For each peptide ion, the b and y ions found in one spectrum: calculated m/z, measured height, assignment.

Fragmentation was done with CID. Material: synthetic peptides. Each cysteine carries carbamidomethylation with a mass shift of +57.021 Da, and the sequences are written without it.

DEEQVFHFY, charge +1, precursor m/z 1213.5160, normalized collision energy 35
374.119, 1 = b3
466.208, 20 = y3
502.178, 3 = b4
601.246, 10 = b5
613.277, 16 = y4
712.345, 5 = y5
748.315, 10 = b6
840.404, 10 = y6
885.374, 66 = b7
969.446, 8 = y7
1032.442, 100 = b8
1098.489, 14 = y8

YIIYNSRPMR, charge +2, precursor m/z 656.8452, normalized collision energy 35
277.155, 80 = b2
306.159, 2 = y2
323.676, 3 = y5^2
380.698, 6 = y6^2
390.239, 19 = b3
403.212, 89 = y3
462.229, 20 = y7^2
504.269, 5 = b8^2
518.771, 64 = y8^2
553.302, 6 = b4
559.313, 6 = y4
575.313, 23 = y9^2
646.345, 14 = y5
667.345, 3 = b5
754.377, 4 = b6
760.388, 19 = y6
910.478, 100 = b7
923.452, 27 = y7
1007.531, 1 = b8
1036.536, 22 = y8
1138.571, 62 = b9
1149.620, 1 = y9

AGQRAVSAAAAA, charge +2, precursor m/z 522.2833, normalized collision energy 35
161.092, 2 = y2
232.129, 2 = y3
257.124, 1 = b3
292.169, 1 = b6^2
303.166, 2 = y4
335.685, 1 = b7^2
371.204, 2 = b8^2
374.203, 1 = y5
394.225, 1 = y9^2
406.722, 8 = b9^2
413.226, 1 = b4
442.241, 60 = b10^2
458.254, 1 = y10^2
461.235, 4 = y6
477.759, 100 = b11^2
484.263, 1 = b5
486.765, 1 = y11^2
560.304, 1 = y7
583.331, 8 = b6
631.341, 1 = y8
670.363, 2 = b7
741.400, 5 = b8
787.442, 1 = y9
812.437, 10 = b9
883.474, 12 = b10
915.501, 1 = y10
954.512, 1 = b11
972.522, 1 = y11

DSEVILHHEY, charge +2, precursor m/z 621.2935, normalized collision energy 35
182.081, 1 = y1
203.066, 6 = b2
311.124, 3 = y2
332.109, 38 = b3
349.666, 1 = y5^2
406.208, 3 = y6^2
431.177, 52 = b4
448.183, 51 = y3
455.743, 12 = y7^2
466.235, 12 = b8^2
520.264, 18 = y8^2
530.757, 100 = b9^2
544.261, 25 = b5
563.780, 50 = y9^2
585.242, 63 = y4
657.345, 10 = b6
698.326, 77 = y5
794.404, 20 = b7
811.410, 93 = y6
910.478, 35 = y7
931.463, 29 = b8
1039.521, 6 = y8
1060.506, 2 = b9
1126.553, 1 = y9

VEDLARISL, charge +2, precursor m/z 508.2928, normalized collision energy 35
219.134, 24 = y2
229.118, 38 = b2
280.182, 1 = y5^2
332.218, 8 = y3
336.724, 1 = y6^2
342.687, 1 = b6^2
344.145, 21 = b3
394.237, 2 = y7^2
399.229, 7 = b7^2
442.745, 57 = b8^2
457.229, 16 = b4
458.759, 8 = y8^2
488.319, 21 = y4
528.266, 8 = b5
559.356, 40 = y5
672.440, 17 = y6
684.367, 19 = b6
787.467, 100 = y7
797.452, 45 = b7
884.484, 22 = b8
916.510, 5 = y8

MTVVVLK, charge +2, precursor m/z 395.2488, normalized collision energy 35
147.113, 2 = y1
229.670, 1 = y4^2
233.095, 33 = b2
260.197, 4 = y2
279.205, 1 = y5^2
329.729, 1 = y6^2
332.164, 2 = b3
359.265, 6 = y3
431.232, 2 = b4
458.334, 18 = y4
530.301, 2 = b5
557.402, 100 = y5
643.385, 2 = b6
658.450, 75 = y6

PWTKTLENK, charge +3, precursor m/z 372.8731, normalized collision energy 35
131.081, 1 = y2^2
147.113, 9 = y1
252.145, 14 = y4^2
257.145, 9 = b4^2
261.156, 32 = y2
284.139, 35 = b2
302.669, 17 = y5^2
307.668, 11 = b5^2
364.211, 9 = b6^2
366.716, 41 = y6^2
385.187, 16 = b3
390.198, 29 = y3
417.240, 39 = y7^2
428.732, 16 = b7^2
485.753, 12 = b8^2
503.282, 50 = y4
510.280, 100 = y8^2
513.282, 52 = b4
604.330, 18 = y5
614.330, 1 = b5
727.414, 1 = b6
732.425, 3 = y6
833.473, 1 = y7
856.456, 1 = b7

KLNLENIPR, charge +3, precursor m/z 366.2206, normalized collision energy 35
121.597, 1 = b2^2
175.119, 2 = y1
178.618, 1 = b3^2
235.160, 1 = b4^2
242.186, 7 = b2
272.172, 100 = y2
299.682, 2 = b5^2
356.229, 14 = b3
356.703, 14 = b6^2
371.216, 2 = y6^2
385.256, 17 = y3
428.238, 2 = y7^2
469.313, 42 = b4
484.780, 2 = y8^2
499.299, 97 = y4
598.356, 17 = b5
628.341, 1 = y5
712.399, 31 = b6
741.425, 1 = y6
825.483, 2 = b7

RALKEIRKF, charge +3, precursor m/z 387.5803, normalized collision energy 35
114.576, 1 = b2^2
166.086, 13 = y1
171.118, 1 = b3^2
225.645, 1 = y3^2
228.146, 8 = b2
235.166, 4 = b4^2
282.187, 100 = y4^2
294.181, 4 = y2
299.687, 35 = b5^2
341.230, 51 = b3
346.708, 30 = y5^2
356.229, 6 = b6^2
410.756, 3 = y6^2
434.280, 12 = b7^2
450.282, 14 = y3
467.298, 3 = y7^2
469.325, 61 = b4
498.327, 46 = b8^2
502.816, 5 = y8^2
563.366, 44 = y4
598.367, 33 = b5
692.409, 26 = y5
711.451, 1 = b6
820.504, 1 = y6
867.552, 1 = b7
933.588, 1 = y7

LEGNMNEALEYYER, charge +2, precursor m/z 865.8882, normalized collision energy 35
243.134, 1 = b2
300.155, 1 = b3
304.162, 9 = y2
414.198, 8 = b4
467.225, 46 = y3
472.230, 1 = y7^2
545.239, 11 = b5
593.772, 1 = y9^2
630.288, 100 = y4
659.282, 7 = b6
659.293, 7 = y10^2
716.314, 4 = y11^2
744.825, 38 = y12^2
759.331, 100 = y5
788.324, 12 = b7
809.346, 13 = y13^2
859.361, 3 = b8
872.415, 34 = y6
943.452, 78 = y7
972.445, 19 = b9
1072.495, 36 = y8
1101.488, 21 = b10
1186.537, 67 = y9
1264.551, 17 = b11
1317.578, 15 = y10
1427.615, 7 = b12
1431.621, 6 = y11
1488.642, 20 = y12
1556.657, 4 = b13

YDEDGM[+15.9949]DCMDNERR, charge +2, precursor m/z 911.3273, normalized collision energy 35
279.098, 1 = b2
331.220, 9 = y2
408.140, 6 = b3
460.263, 23 = y3
490.705, 5 = y7^2
523.167, 14 = b4
548.219, 3 = y8^2
574.306, 41 = y4
580.189, 45 = b5
650.247, 100 = y10^2
689.333, 4 = y5
707.761, 16 = y11^2
727.224, 83 = b6
772.282, 87 = y12^2
820.373, 10 = y6
824.271, 3 = b13^2
842.251, 5 = b7
980.404, 7 = y7
1002.282, 1 = b8
1095.431, 2 = y8
1133.322, 1 = b9
1248.349, 27 = b10
1362.392, 1 = b11
1414.514, 1 = y11
1491.434, 4 = b12
1647.536, 3 = b13

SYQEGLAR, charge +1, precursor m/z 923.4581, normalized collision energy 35
379.161, 2 = b3
416.262, 100 = y4
508.204, 5 = b4
545.304, 9 = y5
565.225, 9 = b5
673.363, 9 = y6
678.309, 11 = b6
749.346, 58 = b7
836.426, 9 = y7

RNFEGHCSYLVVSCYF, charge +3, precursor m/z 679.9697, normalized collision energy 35
271.151, 1 = b2
274.135, 1 = b4^2
329.150, 13 = y2
371.175, 1 = b6^2
418.220, 1 = b3
451.190, 1 = b7^2
489.180, 11 = y3
494.706, 1 = b8^2
547.262, 4 = b4
576.212, 42 = y4
576.238, 42 = b9^2
604.284, 7 = b5
632.780, 29 = b10^2
682.314, 1 = b11^2
717.813, 2 = y11^2
731.848, 100 = b12^2
741.343, 2 = b6
746.323, 1 = y12^2
774.349, 4 = y6
775.364, 20 = b13^2
810.845, 7 = y13^2
855.380, 53 = b14^2
887.433, 3 = y7
901.373, 1 = b7
936.911, 92 = b15^2
941.400, 1 = y15^2
1050.496, 1 = y8
1137.529, 1 = y9
1151.469, 1 = b9
1264.553, 1 = b10
1363.621, 1 = b11
1462.690, 1 = b12

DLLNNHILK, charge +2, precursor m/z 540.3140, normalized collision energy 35
229.118, 30 = b2
255.674, 1 = y4^2
260.197, 15 = y2
312.695, 1 = y5^2
342.202, 9 = b3
369.716, 3 = y6^2
373.281, 10 = y3
426.259, 100 = y7^2
456.245, 4 = b4
467.261, 1 = b8^2
482.801, 53 = y8^2
510.340, 13 = y4
570.288, 3 = b5
624.383, 21 = y5
707.347, 14 = b6
738.426, 88 = y6
820.431, 30 = b7
851.510, 53 = y7
933.515, 37 = b8
964.594, 1 = y8